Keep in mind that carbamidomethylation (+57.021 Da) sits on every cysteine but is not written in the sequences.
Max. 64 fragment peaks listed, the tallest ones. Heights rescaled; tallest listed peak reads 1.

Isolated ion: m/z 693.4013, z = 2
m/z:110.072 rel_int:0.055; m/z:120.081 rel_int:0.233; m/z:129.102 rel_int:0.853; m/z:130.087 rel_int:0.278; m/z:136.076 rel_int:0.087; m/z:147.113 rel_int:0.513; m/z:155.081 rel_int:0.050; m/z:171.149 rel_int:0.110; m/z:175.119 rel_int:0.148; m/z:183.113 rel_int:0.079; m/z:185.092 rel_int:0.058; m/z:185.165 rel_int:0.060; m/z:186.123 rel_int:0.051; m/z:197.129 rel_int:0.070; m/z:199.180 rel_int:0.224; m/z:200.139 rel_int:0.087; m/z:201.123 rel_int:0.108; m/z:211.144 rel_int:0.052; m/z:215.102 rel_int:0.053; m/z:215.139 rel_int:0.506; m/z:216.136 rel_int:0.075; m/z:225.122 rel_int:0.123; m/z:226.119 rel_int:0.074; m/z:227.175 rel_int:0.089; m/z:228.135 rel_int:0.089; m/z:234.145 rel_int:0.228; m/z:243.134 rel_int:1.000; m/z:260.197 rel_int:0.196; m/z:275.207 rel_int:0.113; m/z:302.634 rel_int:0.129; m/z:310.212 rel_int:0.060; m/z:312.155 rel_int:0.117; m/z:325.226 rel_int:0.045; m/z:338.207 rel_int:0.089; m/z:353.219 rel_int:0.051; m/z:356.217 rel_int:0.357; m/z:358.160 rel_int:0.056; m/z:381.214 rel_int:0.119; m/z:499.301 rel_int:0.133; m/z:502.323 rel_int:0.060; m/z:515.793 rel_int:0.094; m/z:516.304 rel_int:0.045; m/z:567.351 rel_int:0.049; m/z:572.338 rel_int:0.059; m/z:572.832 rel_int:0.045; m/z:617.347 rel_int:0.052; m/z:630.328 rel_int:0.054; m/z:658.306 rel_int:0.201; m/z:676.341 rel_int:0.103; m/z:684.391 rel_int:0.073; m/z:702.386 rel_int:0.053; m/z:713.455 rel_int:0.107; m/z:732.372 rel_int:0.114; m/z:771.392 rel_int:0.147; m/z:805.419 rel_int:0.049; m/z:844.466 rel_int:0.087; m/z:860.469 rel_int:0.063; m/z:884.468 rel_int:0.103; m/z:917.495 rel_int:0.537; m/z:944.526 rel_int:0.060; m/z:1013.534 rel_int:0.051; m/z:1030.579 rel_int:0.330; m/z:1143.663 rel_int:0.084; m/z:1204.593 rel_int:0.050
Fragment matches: 147.11 (y1+ +K), 260.20 (y2+ +L), 502.32 (y4+ +EI), 617.35 (y5+ +D), 732.37 (y6+ +D), 860.47 (y7+ +K), 917.50 (y8+ +G), 1030.58 (y9+ +I), 515.79 (y9++), 1143.66 (y10+ +I), 572.34 (y10++), 243.13 (b2+ +EL), 356.22 (b3+ +I), 884.47 (b8+), 129.10 (y1-H2O+), 130.09 (y1-NH3+), 225.12 (b2-H2O+), 338.21 (b3-H2O+), 215.14 (a2+), 684.39 (precursor-H2O++), 186.12 (int(GK)), 199.18 (int(LI-CO)), 227.18 (int(LI)), 358.16 (int(DEI))
Peptide: ELIIGKDDEILK (high, 99%)
Mods: none
Calculated monoisotopic mass: 1384.7813 Da
Precursor error: +4.8 ppm
Protein: NAD(P)-binding domain-containing protein (LOC100824992, I1HMZ2)
Residues the ladder does not order: E1-L2, E9-I10

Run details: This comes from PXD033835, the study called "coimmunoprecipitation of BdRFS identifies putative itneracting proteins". Derived from Brachypodium distachyon. The study looks for proteins that interact with the Brachypodium distachyon Regulator of Stress and Flowering protein (BdRFS) in healthy leaf tissue. An N-terminally His-SUMO-tagged BdRFS, truncated by its first 45 residues to make it soluble, was used as bait for co-immunoprecipitation, and the eluted proteins were identified by LC-MS/MS. Experimental condition: material: leaf; health: healthy; extract: co-immunoprecipitation eluate, in-gel trypsin digest. The protease used was trypsin. Note that the data were acquired on Q Exactive HF with HCD fragmentation.